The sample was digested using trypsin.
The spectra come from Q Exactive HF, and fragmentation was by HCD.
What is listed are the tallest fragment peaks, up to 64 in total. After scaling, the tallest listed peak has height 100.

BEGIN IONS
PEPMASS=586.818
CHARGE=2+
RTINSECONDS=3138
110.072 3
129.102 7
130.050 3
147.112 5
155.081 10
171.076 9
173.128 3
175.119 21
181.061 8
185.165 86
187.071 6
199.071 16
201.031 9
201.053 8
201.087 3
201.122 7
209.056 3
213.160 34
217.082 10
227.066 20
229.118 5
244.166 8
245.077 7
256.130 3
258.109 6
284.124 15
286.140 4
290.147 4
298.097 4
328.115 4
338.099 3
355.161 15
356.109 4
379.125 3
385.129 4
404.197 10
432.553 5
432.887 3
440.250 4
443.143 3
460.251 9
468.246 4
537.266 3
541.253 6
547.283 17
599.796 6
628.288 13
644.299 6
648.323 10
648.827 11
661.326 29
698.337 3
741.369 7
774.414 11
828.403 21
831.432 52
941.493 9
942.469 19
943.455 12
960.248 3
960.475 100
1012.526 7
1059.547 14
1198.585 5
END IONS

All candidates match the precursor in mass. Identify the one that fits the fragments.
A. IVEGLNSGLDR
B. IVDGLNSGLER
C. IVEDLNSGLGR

Answer A: IVEGLNSGLDR. Matching b and y ions: 10 for A, 4 for B and 7 for C.

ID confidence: 99%
Labelled peaks: 175.119 y1, 185.165 a2, 187.071 internal-EG, 201.122 internal-VE-CO, 213.160 b2, 229.118 internal-VE, 286.140 internal-VEG, 290.147 y2, 460.251 y4, 547.283 y5, 644.299 y6-NH3, 661.326 y6, 774.414 y7, 831.432 y8, 942.469 y9-H2O, 943.455 y9-NH3, 960.475 y9, 1059.547 y10